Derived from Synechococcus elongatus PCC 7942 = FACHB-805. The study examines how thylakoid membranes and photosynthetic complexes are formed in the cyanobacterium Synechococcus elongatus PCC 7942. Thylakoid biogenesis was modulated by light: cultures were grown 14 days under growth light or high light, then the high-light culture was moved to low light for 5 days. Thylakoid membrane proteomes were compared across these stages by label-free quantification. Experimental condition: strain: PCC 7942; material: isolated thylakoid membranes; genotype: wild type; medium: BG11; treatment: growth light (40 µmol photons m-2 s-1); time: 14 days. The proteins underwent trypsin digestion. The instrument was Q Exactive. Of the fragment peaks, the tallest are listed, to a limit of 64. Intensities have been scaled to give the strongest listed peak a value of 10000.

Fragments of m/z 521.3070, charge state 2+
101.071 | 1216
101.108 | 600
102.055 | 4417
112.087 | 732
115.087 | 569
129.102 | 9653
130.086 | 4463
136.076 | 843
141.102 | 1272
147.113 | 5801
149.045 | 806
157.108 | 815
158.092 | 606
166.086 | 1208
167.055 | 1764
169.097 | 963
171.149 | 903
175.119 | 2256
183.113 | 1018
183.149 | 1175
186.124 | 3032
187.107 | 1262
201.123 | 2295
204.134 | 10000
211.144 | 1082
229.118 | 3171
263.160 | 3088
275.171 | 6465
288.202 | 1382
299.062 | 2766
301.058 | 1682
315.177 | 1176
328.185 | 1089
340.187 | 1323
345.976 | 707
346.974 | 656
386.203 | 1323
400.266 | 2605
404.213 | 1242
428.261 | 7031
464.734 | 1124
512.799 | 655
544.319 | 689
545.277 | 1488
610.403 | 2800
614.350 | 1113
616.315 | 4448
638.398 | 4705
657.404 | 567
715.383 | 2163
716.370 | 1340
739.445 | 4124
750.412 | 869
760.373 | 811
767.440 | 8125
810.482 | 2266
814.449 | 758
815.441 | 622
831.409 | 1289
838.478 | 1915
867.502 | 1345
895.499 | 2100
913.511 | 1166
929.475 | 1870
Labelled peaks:
y1	147.113
y2	204.134
y3	275.171
y4	404.213
y6	614.350
b3	315.177
b4	428.261
b5++	263.160
b6	638.398
b7	767.440
b8	838.478
b9	895.499
y1-H2O	129.102
y1-NH3	130.086
y2-H2O	186.124
y2-NH3	187.107
y4-H2O	386.203
b7-NH3	750.412
a4	400.266
a6	610.403
a7	739.445
a8	810.482
a9	867.502
int IP-CO	183.149
int IP	211.144
int PLE	340.187
immonium K	101.108
immonium E	102.055
immonium R-NH3	112.087
Candidates:
1. RGTIPLEAGK [99%]
PTMs: none
Elemental formula: C45H80N14O14
Backbone bonds with an ion: 7 of 9
Protein: Photosystem II extrinsic protein O (psbO, P11472)
Taxon: Synechococcus elongatus
Neutral mass: 1040.599 Da
Cleavage: one end was not made by the enzyme
Residues whose order the peaks leave open: R1-T3